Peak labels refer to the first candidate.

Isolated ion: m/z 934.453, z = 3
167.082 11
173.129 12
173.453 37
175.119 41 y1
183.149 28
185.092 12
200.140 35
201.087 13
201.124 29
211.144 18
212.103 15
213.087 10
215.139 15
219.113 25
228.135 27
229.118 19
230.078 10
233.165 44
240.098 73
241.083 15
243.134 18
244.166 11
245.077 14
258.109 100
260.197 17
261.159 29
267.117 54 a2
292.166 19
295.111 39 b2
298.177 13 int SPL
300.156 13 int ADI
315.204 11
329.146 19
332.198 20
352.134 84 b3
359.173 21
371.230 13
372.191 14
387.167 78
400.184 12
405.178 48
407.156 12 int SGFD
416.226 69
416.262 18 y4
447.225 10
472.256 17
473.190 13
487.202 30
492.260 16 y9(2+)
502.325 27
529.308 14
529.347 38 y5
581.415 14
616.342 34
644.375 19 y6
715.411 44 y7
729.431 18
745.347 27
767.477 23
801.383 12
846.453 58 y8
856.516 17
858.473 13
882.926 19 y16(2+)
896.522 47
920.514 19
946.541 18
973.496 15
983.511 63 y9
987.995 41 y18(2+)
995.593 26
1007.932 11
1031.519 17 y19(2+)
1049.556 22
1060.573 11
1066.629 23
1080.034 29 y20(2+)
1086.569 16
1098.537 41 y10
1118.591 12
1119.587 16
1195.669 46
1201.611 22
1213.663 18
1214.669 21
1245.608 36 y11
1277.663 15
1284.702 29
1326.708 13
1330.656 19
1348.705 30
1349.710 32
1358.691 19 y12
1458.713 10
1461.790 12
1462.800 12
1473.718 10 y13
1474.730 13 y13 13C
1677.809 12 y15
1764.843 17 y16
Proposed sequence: YMGYKPSPLSGFDLFN[Deamidated]HMADIVAAR - 99%
PTMs: deamidation on N16; Chemical formula: C128H189N31O36S2; Monoisotopic mass: 2800.3353 Da; Bonds covered: 18 of 24; From protein: R-phenyllactate dehydratase, medium subunit (fldB, D5RC20); Measured neutral mass: 2800.337 Da

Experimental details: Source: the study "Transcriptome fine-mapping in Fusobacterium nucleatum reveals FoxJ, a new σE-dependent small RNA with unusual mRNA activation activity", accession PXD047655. The sample comes from Fusobacterium nucleatum subsp. nucleatum ATCC 23726. Sample details: strain: ATCC 23726; material: cells; genome: NZ_CP028109.1. Digestion protease: trypsin. These are HCD spectra acquired on Orbitrap Fusion.